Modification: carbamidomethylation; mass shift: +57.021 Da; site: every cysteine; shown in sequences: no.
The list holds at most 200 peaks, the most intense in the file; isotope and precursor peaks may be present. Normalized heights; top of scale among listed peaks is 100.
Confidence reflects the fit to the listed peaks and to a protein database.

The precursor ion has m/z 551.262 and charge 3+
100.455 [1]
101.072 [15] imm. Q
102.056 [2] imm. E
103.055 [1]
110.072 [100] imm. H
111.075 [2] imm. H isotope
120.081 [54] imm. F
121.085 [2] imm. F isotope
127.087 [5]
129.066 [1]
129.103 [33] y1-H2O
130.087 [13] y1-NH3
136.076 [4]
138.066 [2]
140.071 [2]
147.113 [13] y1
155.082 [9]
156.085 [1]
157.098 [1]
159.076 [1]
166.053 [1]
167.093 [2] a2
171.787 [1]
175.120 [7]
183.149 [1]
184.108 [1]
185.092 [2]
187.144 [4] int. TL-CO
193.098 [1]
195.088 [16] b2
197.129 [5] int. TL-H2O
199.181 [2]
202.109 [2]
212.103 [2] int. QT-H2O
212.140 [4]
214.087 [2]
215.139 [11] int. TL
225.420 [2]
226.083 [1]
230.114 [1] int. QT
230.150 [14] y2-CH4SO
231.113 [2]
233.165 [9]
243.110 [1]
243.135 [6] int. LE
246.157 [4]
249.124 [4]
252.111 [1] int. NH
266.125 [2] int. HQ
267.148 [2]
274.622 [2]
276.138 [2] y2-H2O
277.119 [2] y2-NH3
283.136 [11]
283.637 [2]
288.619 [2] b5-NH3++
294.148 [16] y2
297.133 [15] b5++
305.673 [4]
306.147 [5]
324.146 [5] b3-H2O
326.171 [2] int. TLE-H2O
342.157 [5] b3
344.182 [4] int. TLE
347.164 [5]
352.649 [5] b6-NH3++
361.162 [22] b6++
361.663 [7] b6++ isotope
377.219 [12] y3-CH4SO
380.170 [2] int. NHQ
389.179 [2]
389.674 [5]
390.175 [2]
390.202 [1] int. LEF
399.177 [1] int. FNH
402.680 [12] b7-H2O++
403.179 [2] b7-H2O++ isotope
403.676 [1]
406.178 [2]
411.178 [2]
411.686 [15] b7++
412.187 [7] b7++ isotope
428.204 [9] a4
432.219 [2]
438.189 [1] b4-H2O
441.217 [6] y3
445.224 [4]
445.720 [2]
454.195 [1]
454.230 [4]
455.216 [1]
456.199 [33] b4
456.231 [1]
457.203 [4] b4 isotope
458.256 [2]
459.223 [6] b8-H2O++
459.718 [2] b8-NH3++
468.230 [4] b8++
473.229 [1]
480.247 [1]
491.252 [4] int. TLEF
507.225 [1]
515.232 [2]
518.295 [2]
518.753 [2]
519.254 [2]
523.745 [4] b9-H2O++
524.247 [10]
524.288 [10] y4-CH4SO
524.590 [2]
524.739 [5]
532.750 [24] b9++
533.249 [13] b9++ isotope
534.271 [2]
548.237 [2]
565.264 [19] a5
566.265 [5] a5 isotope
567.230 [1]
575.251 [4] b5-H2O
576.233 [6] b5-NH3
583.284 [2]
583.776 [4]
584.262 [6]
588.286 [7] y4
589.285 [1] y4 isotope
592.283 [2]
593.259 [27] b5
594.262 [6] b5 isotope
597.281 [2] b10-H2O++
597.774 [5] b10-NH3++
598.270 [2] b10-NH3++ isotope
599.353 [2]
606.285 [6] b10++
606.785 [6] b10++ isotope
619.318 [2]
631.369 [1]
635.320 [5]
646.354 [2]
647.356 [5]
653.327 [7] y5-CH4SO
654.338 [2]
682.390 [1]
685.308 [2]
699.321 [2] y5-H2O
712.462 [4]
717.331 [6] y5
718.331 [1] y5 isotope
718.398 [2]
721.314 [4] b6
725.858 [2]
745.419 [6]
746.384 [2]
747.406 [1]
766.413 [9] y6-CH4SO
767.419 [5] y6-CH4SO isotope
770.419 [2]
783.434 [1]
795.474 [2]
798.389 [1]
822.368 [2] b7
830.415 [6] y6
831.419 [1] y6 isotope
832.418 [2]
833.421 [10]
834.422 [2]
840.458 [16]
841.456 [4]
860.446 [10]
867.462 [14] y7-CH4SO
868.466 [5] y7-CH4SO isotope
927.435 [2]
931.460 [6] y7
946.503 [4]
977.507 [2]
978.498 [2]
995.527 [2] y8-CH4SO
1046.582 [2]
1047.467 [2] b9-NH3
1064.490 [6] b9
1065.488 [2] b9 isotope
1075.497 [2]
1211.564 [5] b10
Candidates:
#1 HGFNHQTLEFFM(ox)K [high, 99%]
Theoretical neutral mass: 1650.7613 Da | Matched intensity: 72% | Protein: CAAX prenyl protease 1 homolog (Zmpste24, Q80W54) | Position in protein: 153-165 | Protein's organism: Mus musculus | Observed mass: 1650.764 Da

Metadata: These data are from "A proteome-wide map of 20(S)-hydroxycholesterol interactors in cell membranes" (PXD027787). The sample under study is from Mus musculus. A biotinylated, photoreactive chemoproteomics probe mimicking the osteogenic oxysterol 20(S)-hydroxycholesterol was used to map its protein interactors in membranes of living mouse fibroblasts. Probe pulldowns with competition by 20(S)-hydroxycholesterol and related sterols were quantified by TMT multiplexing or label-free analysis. Recorded for this sample: strain: NIH3T3; material: cell lysate; extract: biotinylated 20(S)-hydroxycholesterol probe pulldown. Proteins were proteolysed with trypsin. Fragmentation was carried out by HCD.